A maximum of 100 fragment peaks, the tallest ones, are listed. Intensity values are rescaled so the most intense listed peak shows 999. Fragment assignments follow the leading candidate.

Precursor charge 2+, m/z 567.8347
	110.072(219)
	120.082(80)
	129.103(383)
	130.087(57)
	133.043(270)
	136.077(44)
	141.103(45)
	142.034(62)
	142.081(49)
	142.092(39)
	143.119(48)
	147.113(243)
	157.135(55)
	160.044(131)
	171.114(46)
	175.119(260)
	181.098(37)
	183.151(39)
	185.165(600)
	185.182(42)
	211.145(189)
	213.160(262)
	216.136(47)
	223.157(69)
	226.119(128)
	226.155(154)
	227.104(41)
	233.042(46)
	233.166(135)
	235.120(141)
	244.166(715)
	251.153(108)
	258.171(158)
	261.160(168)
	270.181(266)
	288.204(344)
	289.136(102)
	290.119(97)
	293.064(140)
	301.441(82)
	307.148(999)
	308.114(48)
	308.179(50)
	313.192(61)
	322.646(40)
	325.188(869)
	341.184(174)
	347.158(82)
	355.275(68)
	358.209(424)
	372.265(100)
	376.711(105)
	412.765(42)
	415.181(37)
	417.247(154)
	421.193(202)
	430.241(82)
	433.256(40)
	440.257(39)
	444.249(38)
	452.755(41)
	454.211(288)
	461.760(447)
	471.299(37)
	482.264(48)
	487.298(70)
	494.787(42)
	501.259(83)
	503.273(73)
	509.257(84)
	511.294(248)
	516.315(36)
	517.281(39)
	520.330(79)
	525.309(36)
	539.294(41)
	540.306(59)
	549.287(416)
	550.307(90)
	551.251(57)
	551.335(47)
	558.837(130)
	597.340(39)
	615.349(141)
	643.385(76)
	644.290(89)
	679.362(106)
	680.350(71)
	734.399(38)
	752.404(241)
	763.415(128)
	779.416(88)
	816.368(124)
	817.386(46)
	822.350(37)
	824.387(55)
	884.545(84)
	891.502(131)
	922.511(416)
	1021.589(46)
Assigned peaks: [(147.113, "y1 +K"), (244.166, "y2 +P"), (372.265, "y3 +K"), (615.349, "y5 +QD"), (308.179, "y5(2+)"), (752.404, "y6 +H"), (376.711, "y6(2+)"), (433.256, "y7(2+) +L"), (922.511, "y8 +G"), (461.760, "y8(2+)"), (1021.589, "y9 +V"), (511.294, "y9(2+)"), (213.160, "b2 +LV"), (270.181, "b3 +G"), (520.330, "b5 +LH"), (763.415, "b7 +QD"), (891.502, "b8 +K"), (494.787, "b9(2+) +P"), (129.103, "y1-H2O"), (130.087, "y1-NH3"), (226.155, "y2-H2O"), (597.340, "y5-H2O"), (734.399, "y6-H2O"), (452.755, "y8-H2O(2+)"), (185.165, "a2"), (558.837, "parent-H2O(2+)"), (341.184, "int(DKP)"), (110.072, "Imm-H")]
Matches:
  LVGLHQDKPK - 99%
Modified residues: none | Calculated mass: 1133.6557 Da | Explained intensity: 39% | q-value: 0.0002

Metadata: Sample: Danio rerio. Recorded for this sample: material: gastrointestinal tract. Digestion enzyme: trypsin. The peptide ions were fragmented by HCD; the mass spectrometer was Q Exactive HF.